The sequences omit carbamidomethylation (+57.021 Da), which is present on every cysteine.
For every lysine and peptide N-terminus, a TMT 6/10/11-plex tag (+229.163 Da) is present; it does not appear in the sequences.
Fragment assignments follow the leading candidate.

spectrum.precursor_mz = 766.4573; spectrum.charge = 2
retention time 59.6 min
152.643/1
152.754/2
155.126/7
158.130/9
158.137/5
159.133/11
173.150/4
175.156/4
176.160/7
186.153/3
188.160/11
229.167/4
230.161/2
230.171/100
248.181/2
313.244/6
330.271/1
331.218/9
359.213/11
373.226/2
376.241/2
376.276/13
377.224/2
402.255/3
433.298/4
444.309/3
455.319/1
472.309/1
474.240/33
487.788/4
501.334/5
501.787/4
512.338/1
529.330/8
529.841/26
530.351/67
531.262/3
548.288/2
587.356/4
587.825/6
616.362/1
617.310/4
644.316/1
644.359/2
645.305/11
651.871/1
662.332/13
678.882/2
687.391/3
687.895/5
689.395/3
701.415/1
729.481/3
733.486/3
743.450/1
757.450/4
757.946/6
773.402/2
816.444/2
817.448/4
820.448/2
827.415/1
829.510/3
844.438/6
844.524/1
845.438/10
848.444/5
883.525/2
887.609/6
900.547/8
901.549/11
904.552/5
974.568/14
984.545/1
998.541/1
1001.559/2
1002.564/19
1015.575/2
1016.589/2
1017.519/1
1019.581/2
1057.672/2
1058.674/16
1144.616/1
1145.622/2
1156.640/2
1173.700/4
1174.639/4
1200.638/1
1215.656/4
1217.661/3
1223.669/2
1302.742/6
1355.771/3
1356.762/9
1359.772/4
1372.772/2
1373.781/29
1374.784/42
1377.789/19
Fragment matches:
tag ion 230.171
y3 530.351
b2 474.240
y6++ 529.841
b5 1002.564
y6 1058.674
a5 974.568
y1 376.276
b1 359.213
b4 645.305
a1 331.218
internal GNK 529.330
parent-NH3++ 757.946
y4 887.609
y5++ 501.334
y7++ 587.356
y7 1173.700
y2 433.298
parent-H2O++ 757.450
b5++ 501.787
a4 617.310
y4++ 444.309
b3 531.262
b7 1156.640
internal DGNK 644.359
y3-H2O 512.338
b5-H2O 984.545
Top candidate: EDGNKPGK
Reliability: 0.99
Modified residues: only the fixed ones
Monoisotopic mass: 1530.8974 Da
Explained intensity: 52%
Bond coverage: 7 of 7
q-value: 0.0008
Species: Staphylococcus aureus

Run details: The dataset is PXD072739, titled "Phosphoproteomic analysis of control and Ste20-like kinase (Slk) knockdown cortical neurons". The sample derives from Mus musculus. The study asks which phosphorylation sites in mouse cortical neurons depend on the kinase SLK. Cultured neurons were transduced with control or shRNA against Slk lentivirus (5 replicates each), TMT10plex-labelled, combined, phospho-enriched and fractionated, so each run holds all conditions mixed. Sample details: material: cultured cortical neurons; time: 14-15 days in vitro; medium: Basal Medium Eagle with B-27, FBS, glucose, L-glutamine; extract: phosphopeptide enrichment; mixed conditions: control vector (channels 126-128C) and Slk knockdown shRNA (channels 129N-131). The sample was digested using trypsin. MS instrument: Q Exactive | fragmentation: HCD.